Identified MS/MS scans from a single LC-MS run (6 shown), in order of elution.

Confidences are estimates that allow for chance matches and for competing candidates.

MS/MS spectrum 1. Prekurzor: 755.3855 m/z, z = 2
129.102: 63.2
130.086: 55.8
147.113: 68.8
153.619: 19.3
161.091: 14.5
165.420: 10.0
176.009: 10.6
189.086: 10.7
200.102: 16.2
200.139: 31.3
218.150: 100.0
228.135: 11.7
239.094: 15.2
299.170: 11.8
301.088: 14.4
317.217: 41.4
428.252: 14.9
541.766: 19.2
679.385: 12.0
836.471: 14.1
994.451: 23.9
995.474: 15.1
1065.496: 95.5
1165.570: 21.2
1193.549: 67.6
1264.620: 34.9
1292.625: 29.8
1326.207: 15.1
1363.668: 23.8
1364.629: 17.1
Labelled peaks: y(1) (147.113), y(2) (218.150), y(3) (317.217), b(2) (189.086), b(10) (994.451), b(11) (1065.496), b(12) (1193.549), b(13) (1292.625), b(14) (1363.668), y(1)-H2O (129.102), y(1)-NH3 (130.086), y(2)-H2O (200.139), y(4)-NH3 (428.252), a(2) (161.091), a(13) (1264.620), internal AQ (200.102), internal QV (228.135), internal AQV (299.170)
Suggested sequence: TSGADRYATAAQVAK
Estimated confidence: 0.90
Also possible: n/a
Error: -1.2 ppm
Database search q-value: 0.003

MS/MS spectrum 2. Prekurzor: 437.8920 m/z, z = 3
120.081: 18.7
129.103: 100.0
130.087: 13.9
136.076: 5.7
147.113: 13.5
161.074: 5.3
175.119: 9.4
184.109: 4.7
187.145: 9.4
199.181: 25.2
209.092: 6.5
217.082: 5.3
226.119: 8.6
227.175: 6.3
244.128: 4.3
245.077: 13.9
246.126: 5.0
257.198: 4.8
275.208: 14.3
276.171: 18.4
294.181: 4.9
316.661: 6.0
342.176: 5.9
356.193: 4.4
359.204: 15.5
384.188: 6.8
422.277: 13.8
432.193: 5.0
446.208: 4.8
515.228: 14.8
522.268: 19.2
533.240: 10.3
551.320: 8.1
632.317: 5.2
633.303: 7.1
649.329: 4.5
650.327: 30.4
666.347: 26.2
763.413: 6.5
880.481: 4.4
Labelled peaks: y(1) (147.113), y(2) (275.208), y(3) (422.277), y(4) (551.320), y(5) (666.347), y(7) (880.481), b(2) (244.128), b(4) (432.193), b(5) (533.240), y(1)-H2O (129.103), y(1)-NH3 (130.087), y(2)-H2O (257.198), b(2)-H2O (226.119), b(5)-H2O (515.228), F immonium (120.081)
Suggested sequence: DKGMTIDEFKK
Estimated confidence: 0.99
Also possible: n/a
Error: +0.1 ppm
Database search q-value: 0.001

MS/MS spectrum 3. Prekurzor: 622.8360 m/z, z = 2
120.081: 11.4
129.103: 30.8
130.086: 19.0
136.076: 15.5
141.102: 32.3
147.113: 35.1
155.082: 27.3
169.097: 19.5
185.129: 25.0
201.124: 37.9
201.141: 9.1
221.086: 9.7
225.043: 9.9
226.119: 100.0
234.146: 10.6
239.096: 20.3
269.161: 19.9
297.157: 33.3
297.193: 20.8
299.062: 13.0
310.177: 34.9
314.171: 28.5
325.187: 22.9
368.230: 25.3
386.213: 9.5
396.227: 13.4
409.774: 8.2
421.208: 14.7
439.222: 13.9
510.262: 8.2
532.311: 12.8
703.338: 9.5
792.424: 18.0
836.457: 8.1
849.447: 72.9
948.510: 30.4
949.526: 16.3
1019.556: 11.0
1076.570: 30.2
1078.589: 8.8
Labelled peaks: y(1) (147.113), y(5) (532.311), y(7) (792.424), y(8) (849.447), y(9) (948.510), y(10) (1019.556), y(11) (1076.570), b(2) (169.097), b(3) (226.119), b(4) (297.157), b(5) (396.227), y(1)-H2O (129.103), y(1)-NH3 (130.086), a(2) (141.102), a(4) (269.161), a(5) (368.230), internal PG (155.082), internal PGAV (325.187), Y immonium (136.076)
Suggested sequence: APGAVGPYSQAVK
Estimated confidence: 0.99
Also possible: n/a
Error: +1.1 ppm
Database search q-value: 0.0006

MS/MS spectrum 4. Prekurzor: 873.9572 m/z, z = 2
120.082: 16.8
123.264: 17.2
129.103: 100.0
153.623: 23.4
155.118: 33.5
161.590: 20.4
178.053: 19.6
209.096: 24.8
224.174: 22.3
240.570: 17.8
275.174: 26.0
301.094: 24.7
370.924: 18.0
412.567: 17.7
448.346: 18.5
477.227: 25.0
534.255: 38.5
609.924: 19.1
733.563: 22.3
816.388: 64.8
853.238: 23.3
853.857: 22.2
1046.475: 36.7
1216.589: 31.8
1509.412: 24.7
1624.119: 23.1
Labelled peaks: y(3) (275.174), y(5) (477.227), y(6) (534.255), y(9) (816.388), y(11) (1046.475), y(13) (1216.589), y(1)-H2O (129.103), b(2)-H2O (224.174), F immonium (120.082)
Suggested sequence: KIAAFGLTEPNAGSDAGK
Estimated confidence: 0.90
Also possible: n/a
Error: +2.9 ppm
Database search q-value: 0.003

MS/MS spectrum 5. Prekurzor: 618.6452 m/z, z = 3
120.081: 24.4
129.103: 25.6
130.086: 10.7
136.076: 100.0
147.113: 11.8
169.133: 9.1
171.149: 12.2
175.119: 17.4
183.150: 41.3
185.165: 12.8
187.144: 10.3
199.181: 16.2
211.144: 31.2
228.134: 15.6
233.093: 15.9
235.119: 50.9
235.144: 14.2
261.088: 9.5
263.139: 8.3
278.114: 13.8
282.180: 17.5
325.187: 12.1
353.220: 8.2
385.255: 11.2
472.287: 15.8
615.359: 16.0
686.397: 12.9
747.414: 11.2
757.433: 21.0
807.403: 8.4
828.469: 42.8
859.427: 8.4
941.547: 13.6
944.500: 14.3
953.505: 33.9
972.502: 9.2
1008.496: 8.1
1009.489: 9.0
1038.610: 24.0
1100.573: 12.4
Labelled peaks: y(1) (147.113), y(9) (953.505), y(10) (1100.573), b(2) (278.114), y(1)-H2O (129.103), y(1)-NH3 (130.086), b(2)-NH3 (261.088), F immonium (120.081), Y immonium (136.076)
Suggested sequence: YNEIPHFPVSTVEGHK
Estimated confidence: 0.90
Also possible: n/a
Error: +1.6 ppm
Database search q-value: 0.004

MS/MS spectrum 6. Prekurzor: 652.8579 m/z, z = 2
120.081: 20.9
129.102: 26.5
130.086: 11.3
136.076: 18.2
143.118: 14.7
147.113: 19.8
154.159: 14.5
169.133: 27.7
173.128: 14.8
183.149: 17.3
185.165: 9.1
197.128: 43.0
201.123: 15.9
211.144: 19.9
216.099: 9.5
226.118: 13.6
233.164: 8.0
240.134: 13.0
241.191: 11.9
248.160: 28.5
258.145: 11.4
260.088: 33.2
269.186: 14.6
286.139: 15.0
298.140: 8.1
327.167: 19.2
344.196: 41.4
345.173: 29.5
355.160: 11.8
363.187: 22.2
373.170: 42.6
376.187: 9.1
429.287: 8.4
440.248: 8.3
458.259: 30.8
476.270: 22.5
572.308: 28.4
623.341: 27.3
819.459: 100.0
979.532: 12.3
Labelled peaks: y(1) (147.113), y(2) (248.160), y(3) (363.187), y(4) (476.270), y(5) (623.341), y(7) (819.459), b(2) (201.123), b(4) (373.170), y(1)-H2O (129.102), y(1)-NH3 (130.086), y(3)-H2O (345.173), y(4)-H2O (458.259), b(3)-H2O (298.140), b(4)-H2O (355.160), a(2) (173.128), internal PV-CO (169.133), internal IP-CO (183.149), internal PV (197.128), internal IP (211.144), internal SDG (260.088), internal DGI (286.139), internal PVF (344.196), internal FID (376.187), internal PVFID (572.308), F immonium (120.081)
Suggested sequence: LSDGIPVFIDTK
Estimated confidence: 0.99
Also possible: n/a
Error: -0.9 ppm
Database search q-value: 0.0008

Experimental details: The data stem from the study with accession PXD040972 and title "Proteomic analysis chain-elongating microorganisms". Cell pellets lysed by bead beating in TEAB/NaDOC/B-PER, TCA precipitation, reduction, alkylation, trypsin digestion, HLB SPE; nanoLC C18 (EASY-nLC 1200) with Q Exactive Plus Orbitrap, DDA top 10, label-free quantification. Recorded for this sample: organism: Clostridium kluyveri-dominated enrichment culture; material: cell pellet; medium: mineral medium. Digestion protease: trypsin. Peptide fragmentation: HCD.